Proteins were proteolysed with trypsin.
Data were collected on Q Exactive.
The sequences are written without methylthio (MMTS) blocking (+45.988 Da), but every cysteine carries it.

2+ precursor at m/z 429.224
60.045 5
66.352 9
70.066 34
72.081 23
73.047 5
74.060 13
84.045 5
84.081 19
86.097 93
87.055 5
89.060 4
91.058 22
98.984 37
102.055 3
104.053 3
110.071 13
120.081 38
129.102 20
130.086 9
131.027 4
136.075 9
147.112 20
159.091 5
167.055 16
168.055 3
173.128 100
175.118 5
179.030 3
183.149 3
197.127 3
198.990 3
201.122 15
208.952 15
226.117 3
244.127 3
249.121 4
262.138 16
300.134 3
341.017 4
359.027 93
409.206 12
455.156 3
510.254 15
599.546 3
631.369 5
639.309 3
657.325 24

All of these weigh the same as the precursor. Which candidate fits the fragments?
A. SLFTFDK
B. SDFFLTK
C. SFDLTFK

(A)
b and y ions matched to peaks: 6 for A, 1 for B and 1 for C.

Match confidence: 0.99
Identified fragments: a2 (173.128), imm. L/I (86.097), imm. F (120.081), y5 (657.325), y1-H2O (129.102), y1 (147.112), imm. K-NH3 (84.081), y2 (262.138), y4 (510.254), b2 (201.122), imm. T (74.060), y3 (409.206), y1-NH3 (130.086), a1 (60.045), int(FT) (249.121), y5-H2O (639.309), y2-H2O (244.127)